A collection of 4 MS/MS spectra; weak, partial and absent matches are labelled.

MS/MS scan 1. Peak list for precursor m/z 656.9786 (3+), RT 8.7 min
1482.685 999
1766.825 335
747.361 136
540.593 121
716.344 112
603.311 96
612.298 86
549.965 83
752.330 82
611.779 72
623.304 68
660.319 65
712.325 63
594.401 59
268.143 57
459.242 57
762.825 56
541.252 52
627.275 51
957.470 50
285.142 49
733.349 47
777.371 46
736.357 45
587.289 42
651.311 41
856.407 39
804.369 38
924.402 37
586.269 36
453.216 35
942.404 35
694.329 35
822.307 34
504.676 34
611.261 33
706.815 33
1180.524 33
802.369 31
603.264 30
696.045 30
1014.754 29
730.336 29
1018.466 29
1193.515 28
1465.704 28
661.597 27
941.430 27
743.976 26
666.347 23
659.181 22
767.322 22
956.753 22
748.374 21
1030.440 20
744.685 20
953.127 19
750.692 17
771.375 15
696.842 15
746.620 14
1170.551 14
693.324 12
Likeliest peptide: TTFHPAGSSAAH(+57.02)SGHYQR
Conf.: probable, 90%
Source protein: Zona pellucida sperm-binding protein 2 (Zp2, P20239)
Precursor neutral mass: 1967.914 Da
Marked peaks: 586.27 -> y4-NH3, 603.31 -> y4, 611.78 -> b12++, 651.31 -> parent-NH3+++, 660.32 -> y5, 693.32 -> y13++, 694.33 -> b7-H2O, 730.34 -> y6-NH3, 747.36 -> y6, 752.33 -> b15++, 924.40 -> y7-NH3, 941.43 -> y7, 1170.55 -> y10, 1482.69 -> y14, 1766.83 -> y16

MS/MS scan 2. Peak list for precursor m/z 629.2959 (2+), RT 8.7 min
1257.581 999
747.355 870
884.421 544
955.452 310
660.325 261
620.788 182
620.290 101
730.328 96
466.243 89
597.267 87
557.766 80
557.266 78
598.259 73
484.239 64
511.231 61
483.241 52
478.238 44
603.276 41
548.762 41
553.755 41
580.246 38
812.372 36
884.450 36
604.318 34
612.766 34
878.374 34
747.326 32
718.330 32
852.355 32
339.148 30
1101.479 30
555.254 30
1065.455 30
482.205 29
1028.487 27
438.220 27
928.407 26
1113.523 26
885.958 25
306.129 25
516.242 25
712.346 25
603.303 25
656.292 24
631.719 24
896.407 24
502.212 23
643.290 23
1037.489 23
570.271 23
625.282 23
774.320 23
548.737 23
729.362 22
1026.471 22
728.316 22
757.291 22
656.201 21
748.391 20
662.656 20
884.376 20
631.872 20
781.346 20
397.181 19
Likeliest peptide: GSSAAHSGHYQR
Conf.: secure, 99%
Source protein: Zona pellucida sperm-binding protein 2 (Zp2, P20239)
Precursor neutral mass: 1256.577 Da
Marked peaks: 466.24 -> y3, 478.24 -> y8++, 511.23 -> b6, 557.27 -> y10++, 557.77 -> y10++ M+1, 580.25 -> b7-H2O, 598.26 -> b7, 603.30 -> y4, 620.29 -> parent-H2O++, 620.79 -> parent-NH3++, 643.29 -> y5-NH3, 660.33 -> y5, 730.33 -> y6-NH3, 747.36 -> y6, 884.42 -> y7, 955.45 -> y8, 1065.46 -> b11-H2O, 1113.52 -> y10, 1257.58 -> parent

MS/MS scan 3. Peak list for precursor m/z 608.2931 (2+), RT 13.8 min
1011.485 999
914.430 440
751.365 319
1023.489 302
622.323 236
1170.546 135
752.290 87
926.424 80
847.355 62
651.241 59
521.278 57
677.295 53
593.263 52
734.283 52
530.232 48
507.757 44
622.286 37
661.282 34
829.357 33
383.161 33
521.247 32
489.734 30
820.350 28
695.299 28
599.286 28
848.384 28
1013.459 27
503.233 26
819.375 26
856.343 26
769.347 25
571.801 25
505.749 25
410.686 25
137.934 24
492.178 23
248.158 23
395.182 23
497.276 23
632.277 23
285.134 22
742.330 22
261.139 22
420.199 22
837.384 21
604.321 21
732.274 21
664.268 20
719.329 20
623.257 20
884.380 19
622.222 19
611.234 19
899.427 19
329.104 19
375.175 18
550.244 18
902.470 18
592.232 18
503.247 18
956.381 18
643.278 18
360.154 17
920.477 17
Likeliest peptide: (+57.02)-FPYETC(+57.02)TIK
Conf.: probable, 85%
Source protein: Zona pellucida sperm-binding protein 2 (Zp2, P20239)
Precursor neutral mass: 1214.572 Da
Marked peaks: 261.14 -> y4++, 492.18 -> internal ETC(+57.02)T, 521.28 -> y4, 599.29 -> parent-H2O++, 604.32 -> y5-H2O, 622.32 -> y5, 651.24 -> internal PYETC(+57.02), 677.30 -> b5-H2O, 695.30 -> b5, 751.37 -> y6, 752.29 -> internal PYETC(+57.02)T, 914.43 -> y7, 956.38 -> b7, 1011.49 -> y8

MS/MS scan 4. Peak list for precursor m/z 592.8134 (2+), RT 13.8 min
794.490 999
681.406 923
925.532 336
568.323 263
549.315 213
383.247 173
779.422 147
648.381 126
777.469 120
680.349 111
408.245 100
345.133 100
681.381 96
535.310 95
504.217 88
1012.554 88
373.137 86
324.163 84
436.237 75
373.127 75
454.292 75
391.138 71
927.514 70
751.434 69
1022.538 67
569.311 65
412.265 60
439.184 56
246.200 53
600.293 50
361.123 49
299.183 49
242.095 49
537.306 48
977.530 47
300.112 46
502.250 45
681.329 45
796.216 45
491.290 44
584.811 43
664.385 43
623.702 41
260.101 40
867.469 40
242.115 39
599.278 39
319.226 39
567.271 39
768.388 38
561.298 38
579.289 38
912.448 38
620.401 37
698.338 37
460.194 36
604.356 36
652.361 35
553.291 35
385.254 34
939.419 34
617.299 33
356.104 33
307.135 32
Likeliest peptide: (+57.02)-DSMLLNAHVK
Conf.: favoured, 65%
Alternatives: D(+57.02)SMLLNAHVK (outside chance, 20%)
Too few site-determining ions to place the modification firmly.
Source protein: Zona pellucida sperm-binding protein 2 (Zp2, P20239)
Precursor neutral mass: 1183.612 Da
Marked peaks (first sequence): 383.25 -> y3, 504.22 -> b4, 568.32 -> y5, 617.30 -> b5, 664.39 -> y6-NH3, 681.41 -> y6, 777.47 -> y7-NH3, 794.49 -> y7, 925.53 -> y8, 1012.55 -> y9

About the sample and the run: The biological source of the sample is Mus musculus. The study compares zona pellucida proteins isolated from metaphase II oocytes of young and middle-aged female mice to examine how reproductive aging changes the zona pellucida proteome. Zona pellucida isolated from MII oocytes. Protease for the digest: trypsin.